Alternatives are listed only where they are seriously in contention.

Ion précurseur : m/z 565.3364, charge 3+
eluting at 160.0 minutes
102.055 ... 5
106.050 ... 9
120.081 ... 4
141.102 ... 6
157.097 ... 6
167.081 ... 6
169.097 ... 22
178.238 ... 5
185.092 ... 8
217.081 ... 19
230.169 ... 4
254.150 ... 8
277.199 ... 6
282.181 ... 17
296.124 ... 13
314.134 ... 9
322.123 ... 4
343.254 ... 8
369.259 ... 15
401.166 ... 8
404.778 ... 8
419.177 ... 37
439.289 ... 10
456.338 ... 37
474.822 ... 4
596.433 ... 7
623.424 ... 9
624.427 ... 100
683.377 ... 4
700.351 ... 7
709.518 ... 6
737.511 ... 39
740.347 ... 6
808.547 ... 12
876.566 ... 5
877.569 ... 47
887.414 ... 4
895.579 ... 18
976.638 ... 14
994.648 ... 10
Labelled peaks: {"102.055": "immonium E", "106.050": "y1", "141.102": "int. PA-CO", "157.097": "int. PS-CO", "167.081": "int. PS-H2O", "169.097": "int. PA", "185.092": "int. PS", "217.081": "y2-H2O", "230.169": "intact tag", "282.181": "int. LPA", "296.124": "int. PSE-H2O", "314.134": "int. PSE", "322.123": "y3", "343.254": "b1", "401.166": "y4-H2O", "419.177": "y4", "456.338": "b2", "596.433": "a4", "624.427": "b4", "700.351": "y7", "709.518": "a5", "737.511": "b5", "808.547": "b6", "877.569": "b7-H2O", "895.579": "b7", "976.638": "b8-H2O", "994.648": "b8"}
ID: [+229.1629]-LLPALASVPALPSES
Confidence: confident
Modified residues: a TMT 6/10/11-plex tag on the N-terminus | Elemental formula: C75[13C]4H133N16[15N]O23 | Cleavages seen: 10 of 14 | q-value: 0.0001 | From protein: N-acyl-aliphatic-L-amino acid amidohydrolase (GFUS, A0ABI8A0W7) | Protein's organism: Felis catus | Order taken from the database: P3-A4, P9-L11, S13-E14

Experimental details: The sample originates from Felis catus. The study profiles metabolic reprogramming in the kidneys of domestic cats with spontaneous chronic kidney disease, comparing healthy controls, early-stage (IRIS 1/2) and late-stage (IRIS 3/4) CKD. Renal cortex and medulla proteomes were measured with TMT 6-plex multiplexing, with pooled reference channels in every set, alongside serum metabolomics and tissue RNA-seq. The sample was digested using trypsin. Instrument = Orbitrap Fusion Lumos.